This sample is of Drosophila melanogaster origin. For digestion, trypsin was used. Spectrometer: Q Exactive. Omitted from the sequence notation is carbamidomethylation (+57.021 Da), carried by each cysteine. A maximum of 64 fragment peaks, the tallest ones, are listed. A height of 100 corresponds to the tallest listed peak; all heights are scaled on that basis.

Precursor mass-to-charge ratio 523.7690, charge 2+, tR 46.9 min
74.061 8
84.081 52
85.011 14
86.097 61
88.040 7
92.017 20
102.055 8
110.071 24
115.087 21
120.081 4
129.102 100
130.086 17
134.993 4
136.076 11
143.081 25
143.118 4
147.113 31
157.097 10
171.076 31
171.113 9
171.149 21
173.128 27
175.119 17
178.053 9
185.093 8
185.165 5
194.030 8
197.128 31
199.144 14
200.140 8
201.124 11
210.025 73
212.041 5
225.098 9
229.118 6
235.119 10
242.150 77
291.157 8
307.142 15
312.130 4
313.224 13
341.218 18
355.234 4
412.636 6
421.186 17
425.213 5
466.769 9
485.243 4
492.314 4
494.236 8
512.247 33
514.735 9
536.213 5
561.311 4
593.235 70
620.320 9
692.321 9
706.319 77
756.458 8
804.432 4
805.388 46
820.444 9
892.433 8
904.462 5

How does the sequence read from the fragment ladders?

The precursor at m/z 523.7690 with charge 2+ has a neutral mass of 1045.523 Da.

y ions, from the C-terminus, starting at water plus a proton (19.018):
y1 147.113: +128.095 = K
y2 307.142: +160.029 = C(+57.02)
y3 421.186: +114.044 = N
y4 536.213: +115.027 = D
y5 593.235: +57.022 = G
y6 706.319: +113.084 = L/I
y7 805.388: +99.069 = V
y8 904.462: +99.074 = V
Final y -> MH+: 142.07 = a gap consistent with A + A

b series, reading in from the N-terminus, initial value a proton (1.007):
b2 143.081: +142.074 = a gap consistent with A + A
b3 242.150: +99.069 = V
b4 341.218: +99.068 = V

Combined: <142.074>VVLGDNCK. These steps give only the mass of each gap. L stands for leucine or isoleucine, which have the same mass.

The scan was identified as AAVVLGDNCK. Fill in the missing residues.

AA accounts for the 142.074 gap (calc. 142.074).
Whole peptide: calculated 1045.523 Da, measured 1045.523.

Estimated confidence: 99%
What each peak is:
84.08 imm. K-NH3
86.10 imm. L/I
88.04 imm. D
115.09 a2
129.10 y1-H2O
130.09 y1-NH3
143.08 b2
147.11 y1
242.15 b3
307.14 y2
313.22 a4
341.22 b4
421.19 y3
536.21 y4
593.24 y5
706.32 y6
805.39 y7
904.46 y8